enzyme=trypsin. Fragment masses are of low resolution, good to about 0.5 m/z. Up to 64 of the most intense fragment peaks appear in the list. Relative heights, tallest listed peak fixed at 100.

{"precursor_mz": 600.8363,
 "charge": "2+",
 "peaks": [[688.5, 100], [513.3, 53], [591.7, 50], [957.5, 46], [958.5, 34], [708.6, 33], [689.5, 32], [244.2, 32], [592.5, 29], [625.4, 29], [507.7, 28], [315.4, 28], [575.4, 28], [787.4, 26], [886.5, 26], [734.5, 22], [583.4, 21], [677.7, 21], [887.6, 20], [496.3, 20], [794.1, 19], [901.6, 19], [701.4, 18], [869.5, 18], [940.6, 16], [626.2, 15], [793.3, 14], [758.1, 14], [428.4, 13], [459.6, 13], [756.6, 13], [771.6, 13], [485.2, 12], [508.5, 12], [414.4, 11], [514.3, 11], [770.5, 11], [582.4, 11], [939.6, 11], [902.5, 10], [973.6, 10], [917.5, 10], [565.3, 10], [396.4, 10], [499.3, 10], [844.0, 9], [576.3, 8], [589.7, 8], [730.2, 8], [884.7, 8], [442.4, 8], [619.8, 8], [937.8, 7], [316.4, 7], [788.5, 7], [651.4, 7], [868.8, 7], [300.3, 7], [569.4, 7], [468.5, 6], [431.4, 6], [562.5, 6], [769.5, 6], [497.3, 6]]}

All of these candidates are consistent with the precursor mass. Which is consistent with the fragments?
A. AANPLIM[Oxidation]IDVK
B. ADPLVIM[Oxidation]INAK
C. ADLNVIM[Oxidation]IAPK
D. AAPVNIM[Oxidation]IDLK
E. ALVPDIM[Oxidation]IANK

(C)
Matched b and y fragment ions: 2 for A, 8 for B, 15 for C, 2 for D and 9 for E.

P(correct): 99%
Marked peaks: y2 = 244.2; b3 = 300.3; y3 = 315.4; y4 = 428.4; b5-NH3 = 496.3; b5-NH3 iso1 = 497.3; b5 = 513.3; b5 iso1 = 514.3; y10^2 = 565.3; y5 = 575.4; y5 iso1 = 576.3; precursor-H2O^2 = 591.7; y6 = 688.5; y6 iso1 = 689.5; y7-H2O = 769.5; y7-NH3 = 770.5; y7 = 787.4; y7 iso1 = 788.5; b8-NH3 = 869.5; b8 = 886.5; y8 = 901.6; y8 iso1 = 902.5; b9-H2O = 939.6; b9-NH3 = 940.6; b9 = 957.5; b9 iso1 = 958.5